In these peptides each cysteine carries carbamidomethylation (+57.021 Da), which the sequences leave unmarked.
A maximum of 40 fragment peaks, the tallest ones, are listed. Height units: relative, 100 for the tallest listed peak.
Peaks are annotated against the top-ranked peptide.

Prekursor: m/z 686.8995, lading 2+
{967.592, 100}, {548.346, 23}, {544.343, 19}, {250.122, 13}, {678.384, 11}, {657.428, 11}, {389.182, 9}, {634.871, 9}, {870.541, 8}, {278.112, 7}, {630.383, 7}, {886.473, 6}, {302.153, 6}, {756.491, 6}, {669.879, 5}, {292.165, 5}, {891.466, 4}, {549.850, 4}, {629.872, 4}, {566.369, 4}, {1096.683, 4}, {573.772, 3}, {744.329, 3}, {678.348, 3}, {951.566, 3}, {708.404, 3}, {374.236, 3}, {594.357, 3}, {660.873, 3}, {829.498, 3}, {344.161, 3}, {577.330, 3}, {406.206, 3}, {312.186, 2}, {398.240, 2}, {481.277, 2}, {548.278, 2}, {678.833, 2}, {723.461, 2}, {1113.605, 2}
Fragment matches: 374.236 y3 +NLK; 544.343 y5 +GL; 657.428 y6 +I; 756.491 y7 +V; 870.541 y8 +N; 967.592 y9 +P; 548.346 y10++ +K; 629.872 y11++ +Y; 278.112 b2 +NY; 406.206 b3 +K; 886.473 b8; 1113.605 b10 +LN; 389.182 b3-NH3; 250.122 a2; 678.384 precursor-NH3++; 292.165 internal YK; 398.240 internal IGLN; 481.277 internal PNVIG; 594.357 internal PNVIGL
ID: NYKPNVIGLNLK
Confidence in the match: very high
Modified residues: none; Theoretical neutral mass: 1371.7874 Da; Precursor error: -2.2 ppm; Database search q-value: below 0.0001; Order not shown by the fragments: L11-K12

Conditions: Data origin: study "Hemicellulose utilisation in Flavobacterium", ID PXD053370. Source organism: Flavobacterium sp. F52. Sample details: strain: DSM2064 (UW101); material: whole cells; medium: minimal A medium with xyloglucan. The peptides result from digestion with trypsin. Analysis was carried out on Orbitrap Fusion.